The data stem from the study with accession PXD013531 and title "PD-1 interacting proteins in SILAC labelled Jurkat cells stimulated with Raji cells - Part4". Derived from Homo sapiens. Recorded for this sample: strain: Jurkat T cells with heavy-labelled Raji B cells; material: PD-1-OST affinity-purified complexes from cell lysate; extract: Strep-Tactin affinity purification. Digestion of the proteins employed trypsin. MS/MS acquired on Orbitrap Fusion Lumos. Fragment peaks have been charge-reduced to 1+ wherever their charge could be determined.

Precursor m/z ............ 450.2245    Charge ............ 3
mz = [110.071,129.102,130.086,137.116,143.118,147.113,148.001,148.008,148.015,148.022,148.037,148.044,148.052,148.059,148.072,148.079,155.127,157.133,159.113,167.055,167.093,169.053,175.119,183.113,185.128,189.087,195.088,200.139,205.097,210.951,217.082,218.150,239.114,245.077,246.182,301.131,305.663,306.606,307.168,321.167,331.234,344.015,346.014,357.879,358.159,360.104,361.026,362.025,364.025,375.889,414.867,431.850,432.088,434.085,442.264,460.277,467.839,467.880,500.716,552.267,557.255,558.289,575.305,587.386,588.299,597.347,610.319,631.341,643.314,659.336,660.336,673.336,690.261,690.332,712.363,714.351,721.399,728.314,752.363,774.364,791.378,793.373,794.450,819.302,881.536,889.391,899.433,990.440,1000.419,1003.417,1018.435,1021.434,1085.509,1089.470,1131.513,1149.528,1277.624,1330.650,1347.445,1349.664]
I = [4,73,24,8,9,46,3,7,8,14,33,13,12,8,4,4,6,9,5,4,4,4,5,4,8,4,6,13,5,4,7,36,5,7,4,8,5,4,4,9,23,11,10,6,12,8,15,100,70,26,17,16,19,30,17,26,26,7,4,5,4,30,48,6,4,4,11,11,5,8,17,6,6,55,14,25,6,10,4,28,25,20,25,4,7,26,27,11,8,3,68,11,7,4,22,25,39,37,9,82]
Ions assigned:
147.113 y(1) +K
218.150 y(2) +A
331.234 y(3) +I
460.277 y(4) +E
575.305 y(5) +D
690.332 y(6) +D
791.378 y(7) +T
1021.434 y(9) +DD
1149.528 y(10) +K
1277.624 y(11) +K
200.139 b(2) +AK
558.289 b(5) +KDD
659.336 b(6) +T
774.364 b(7) +D
889.391 b(8) +D
1018.435 b(9) +E
1131.513 b(10) +I
129.102 y(1)-18
130.086 y(1)-17
442.264 y(4)-18
1003.417 y(9)-18
183.113 b(2)-17
321.167 b(6)-18^2
1000.419 b(9)-18
500.716 b(9)-18^2
557.255 b(10)-18^2
631.341 a(6)
990.440 a(9)
358.159 int. DEI
360.104 int. DDE
Proposed peptide: AKKDDTDDEIAK
Estimated confidence: 0.99
Other possibilities: -
PTMs: none
Precursor mass error: -0.1 ppm
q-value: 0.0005
Precursor neutral mass: 1347.652 Da